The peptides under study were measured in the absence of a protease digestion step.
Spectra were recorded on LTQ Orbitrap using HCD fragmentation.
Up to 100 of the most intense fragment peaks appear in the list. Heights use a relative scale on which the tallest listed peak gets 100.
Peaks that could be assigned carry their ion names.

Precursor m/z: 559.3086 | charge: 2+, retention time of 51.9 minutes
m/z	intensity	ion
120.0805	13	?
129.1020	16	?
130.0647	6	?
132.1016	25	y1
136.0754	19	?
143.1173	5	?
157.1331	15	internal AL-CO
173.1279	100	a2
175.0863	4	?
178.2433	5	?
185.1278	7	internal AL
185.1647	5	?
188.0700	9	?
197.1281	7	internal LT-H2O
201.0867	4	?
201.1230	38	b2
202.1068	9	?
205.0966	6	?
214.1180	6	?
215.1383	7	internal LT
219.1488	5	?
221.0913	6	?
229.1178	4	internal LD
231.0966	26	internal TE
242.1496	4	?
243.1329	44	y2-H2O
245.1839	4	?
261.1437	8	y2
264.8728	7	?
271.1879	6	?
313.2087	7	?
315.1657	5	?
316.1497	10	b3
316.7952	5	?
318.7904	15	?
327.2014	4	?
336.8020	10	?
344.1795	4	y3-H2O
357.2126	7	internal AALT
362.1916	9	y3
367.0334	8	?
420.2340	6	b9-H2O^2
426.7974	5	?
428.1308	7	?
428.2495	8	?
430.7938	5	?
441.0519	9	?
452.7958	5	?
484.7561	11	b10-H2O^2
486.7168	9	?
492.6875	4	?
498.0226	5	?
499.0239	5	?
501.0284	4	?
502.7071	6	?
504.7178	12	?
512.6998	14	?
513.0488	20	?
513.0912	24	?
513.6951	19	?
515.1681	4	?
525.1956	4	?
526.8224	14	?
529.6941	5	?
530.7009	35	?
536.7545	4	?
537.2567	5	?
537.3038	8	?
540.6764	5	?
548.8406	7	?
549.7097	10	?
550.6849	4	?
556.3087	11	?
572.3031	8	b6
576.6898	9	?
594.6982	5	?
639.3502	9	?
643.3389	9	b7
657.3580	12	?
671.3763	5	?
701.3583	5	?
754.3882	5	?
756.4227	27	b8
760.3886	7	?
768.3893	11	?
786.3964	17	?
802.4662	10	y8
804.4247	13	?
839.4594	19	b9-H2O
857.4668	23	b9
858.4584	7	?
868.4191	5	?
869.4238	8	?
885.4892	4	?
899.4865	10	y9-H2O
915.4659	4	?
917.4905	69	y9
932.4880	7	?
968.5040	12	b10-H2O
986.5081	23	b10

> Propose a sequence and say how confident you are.
SLDGKAALTEL
Confidence: near certain